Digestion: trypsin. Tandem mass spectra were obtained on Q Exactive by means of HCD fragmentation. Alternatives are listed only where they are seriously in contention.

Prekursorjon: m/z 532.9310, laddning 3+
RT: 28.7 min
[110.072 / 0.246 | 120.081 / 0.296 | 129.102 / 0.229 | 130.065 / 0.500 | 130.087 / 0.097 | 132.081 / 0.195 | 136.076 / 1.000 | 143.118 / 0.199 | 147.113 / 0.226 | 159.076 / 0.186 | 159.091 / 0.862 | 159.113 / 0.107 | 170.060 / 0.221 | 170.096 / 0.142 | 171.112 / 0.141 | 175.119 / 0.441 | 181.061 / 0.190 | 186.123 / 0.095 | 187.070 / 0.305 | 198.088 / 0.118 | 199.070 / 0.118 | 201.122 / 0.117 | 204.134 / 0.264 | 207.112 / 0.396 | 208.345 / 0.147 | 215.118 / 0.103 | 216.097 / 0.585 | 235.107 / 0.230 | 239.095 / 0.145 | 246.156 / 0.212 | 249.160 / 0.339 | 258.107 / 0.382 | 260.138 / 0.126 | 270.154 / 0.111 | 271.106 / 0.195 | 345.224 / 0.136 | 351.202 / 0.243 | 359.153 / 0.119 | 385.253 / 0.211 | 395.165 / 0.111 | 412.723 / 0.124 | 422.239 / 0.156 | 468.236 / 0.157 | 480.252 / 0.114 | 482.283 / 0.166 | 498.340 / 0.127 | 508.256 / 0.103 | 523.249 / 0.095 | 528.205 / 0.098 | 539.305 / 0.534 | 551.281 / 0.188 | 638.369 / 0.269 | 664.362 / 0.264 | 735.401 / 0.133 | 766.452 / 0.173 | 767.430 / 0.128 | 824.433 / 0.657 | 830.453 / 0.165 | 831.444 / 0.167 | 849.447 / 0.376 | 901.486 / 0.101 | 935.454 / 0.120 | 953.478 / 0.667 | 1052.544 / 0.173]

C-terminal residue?
R = arginine.

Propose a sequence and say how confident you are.
WTGEAVEGEVGHVAR (confidence 0.99)

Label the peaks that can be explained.
imm. H at 110.072, imm. W at 159.091, y1 at 175.119, y2 at 246.156, GEA internal at 258.107, a2 at 260.138, y5^2+ at 270.154, y3 at 345.224, TGEA internal at 359.153, y8^2+ at 412.723, y9-H2O^2+ at 468.236, y4 at 482.283, y5 at 539.305, y6 at 638.369, y8 at 824.433, y9 at 953.478, y10 at 1052.544

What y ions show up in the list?
y1, y2, y3, y4, y5, y6, y8, y9 and y10.